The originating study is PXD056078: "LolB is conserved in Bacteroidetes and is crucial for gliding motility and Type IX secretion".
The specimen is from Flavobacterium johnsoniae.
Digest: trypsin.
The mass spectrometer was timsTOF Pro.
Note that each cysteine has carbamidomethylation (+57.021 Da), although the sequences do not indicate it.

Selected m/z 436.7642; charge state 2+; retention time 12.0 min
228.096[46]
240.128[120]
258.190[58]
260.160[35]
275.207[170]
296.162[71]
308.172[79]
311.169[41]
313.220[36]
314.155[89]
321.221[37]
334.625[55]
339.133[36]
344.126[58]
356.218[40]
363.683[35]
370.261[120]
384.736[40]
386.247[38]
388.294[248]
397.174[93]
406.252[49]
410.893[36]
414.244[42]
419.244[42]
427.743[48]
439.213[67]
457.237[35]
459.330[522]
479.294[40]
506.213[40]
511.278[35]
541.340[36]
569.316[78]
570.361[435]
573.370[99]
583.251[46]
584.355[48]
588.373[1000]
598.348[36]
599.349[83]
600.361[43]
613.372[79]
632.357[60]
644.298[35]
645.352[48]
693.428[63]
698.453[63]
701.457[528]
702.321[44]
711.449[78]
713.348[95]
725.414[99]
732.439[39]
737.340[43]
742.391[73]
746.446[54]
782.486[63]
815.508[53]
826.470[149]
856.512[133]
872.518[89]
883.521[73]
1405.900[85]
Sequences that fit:
  GNIEALKK: 0.99
Modified residues: none | Elemental formula: C38H69N11O12 | Matched intensity: 49% | Cleavages seen: 6 of 7 | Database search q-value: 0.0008 | Neutral mass: 871.514 Da | Residues the ladder does not order: none
Labelled peaks: 275.207 (y2), 388.294 (y3), 459.330 (y4), 588.373 (y5), 701.457 (y6), 815.508 (y7), 570.361 (y5-H2O), 397.174 (b4-NH3), 872.518 (prec)